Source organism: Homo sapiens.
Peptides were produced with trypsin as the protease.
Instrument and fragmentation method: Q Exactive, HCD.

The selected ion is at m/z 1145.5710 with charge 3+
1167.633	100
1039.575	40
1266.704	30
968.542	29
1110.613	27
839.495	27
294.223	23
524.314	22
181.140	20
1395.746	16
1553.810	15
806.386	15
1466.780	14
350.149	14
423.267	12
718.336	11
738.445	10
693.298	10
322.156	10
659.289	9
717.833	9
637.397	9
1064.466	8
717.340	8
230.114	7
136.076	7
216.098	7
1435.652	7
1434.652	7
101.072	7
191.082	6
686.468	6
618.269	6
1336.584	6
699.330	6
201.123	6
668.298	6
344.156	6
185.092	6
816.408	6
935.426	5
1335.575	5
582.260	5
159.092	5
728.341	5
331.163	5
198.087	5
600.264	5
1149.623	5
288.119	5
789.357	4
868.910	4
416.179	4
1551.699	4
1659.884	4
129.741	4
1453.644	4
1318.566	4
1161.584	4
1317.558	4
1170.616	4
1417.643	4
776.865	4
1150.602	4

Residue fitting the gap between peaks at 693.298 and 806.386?
Gap 113.088: leucine or isoleucine (L/I), residue mass 113.084.

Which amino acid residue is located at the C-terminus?
R = arginine.

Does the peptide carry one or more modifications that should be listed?
Yes, a heavy SILAC label on R31.

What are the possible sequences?
YWSQQIEESTTVVTTQSAEVGAAETTLTELR(+6) (confident)

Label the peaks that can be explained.
181.14: y1, 294.22: y2, 423.27: y3, 524.31: y4, 637.40: y5, 738.45: y6, 839.50: y7, 968.54: y8, 1039.58: y9, 1110.61: y10, 1167.63: y11, 1266.70: y12, 1395.75: y13, 1466.78: y14, 1553.81: y15, 350.15: b2, 693.30: b5, 806.39: b6, 935.43: b7, 1064.47: b8, 1149.62: y11-18, 1150.60: y11-17, 789.36: b6-17, 1335.58: b11-18, 1336.58: b11-17, 1434.65: b12-18, 1435.65: b12-17, 322.16: a2, 198.09: SQ-18 internal, 201.12: TV internal, 216.10: SQ internal, 230.11: TQ internal, 288.12: SAE internal, 331.16: TTQ internal, 344.16: SQQ internal, 416.18: QSAE internal, 101.07: Imm-Q, 136.08: Imm-Y, 159.09: Imm-W